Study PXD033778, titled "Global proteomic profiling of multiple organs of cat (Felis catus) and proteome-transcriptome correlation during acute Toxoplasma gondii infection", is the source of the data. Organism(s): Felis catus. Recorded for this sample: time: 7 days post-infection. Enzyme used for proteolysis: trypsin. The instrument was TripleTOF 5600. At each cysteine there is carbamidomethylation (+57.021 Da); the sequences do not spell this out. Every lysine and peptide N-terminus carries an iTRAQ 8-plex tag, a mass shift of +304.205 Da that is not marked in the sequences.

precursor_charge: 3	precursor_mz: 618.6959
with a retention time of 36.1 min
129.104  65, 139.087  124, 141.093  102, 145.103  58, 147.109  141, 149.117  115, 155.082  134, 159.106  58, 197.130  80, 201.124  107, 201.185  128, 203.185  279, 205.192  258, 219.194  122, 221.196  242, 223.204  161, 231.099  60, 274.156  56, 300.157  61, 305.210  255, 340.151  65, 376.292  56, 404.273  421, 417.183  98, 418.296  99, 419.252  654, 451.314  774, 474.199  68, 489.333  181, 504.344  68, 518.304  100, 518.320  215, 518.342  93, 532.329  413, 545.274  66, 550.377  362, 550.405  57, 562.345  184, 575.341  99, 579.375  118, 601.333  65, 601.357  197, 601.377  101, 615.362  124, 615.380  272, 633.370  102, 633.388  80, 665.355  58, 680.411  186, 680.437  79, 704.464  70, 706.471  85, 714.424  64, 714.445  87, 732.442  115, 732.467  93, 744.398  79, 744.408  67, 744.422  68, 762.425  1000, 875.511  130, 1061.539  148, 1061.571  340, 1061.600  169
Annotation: 451.314 -> y1, 579.375 -> y2, 419.252 -> b1, 633.388 -> b3, 762.425 -> b4, 875.511 -> b5, 1061.571 -> b7, 562.345 -> y2-NH3, 615.380 -> b3-H2O, 744.422 -> b4-H2O, 504.344 -> a2, 305.210 -> cleaved tag
Ranked matches:
1) NITEIADLTQK, probability 0.99
PTMs: only the fixed ones
Explained intensity: 37%
Backbone bonds with an ion: 7 of 10
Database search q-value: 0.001
Measured neutral mass: 1853.066 Da
Stretches of unproven order: I2-T3, A6-D7, L8-T9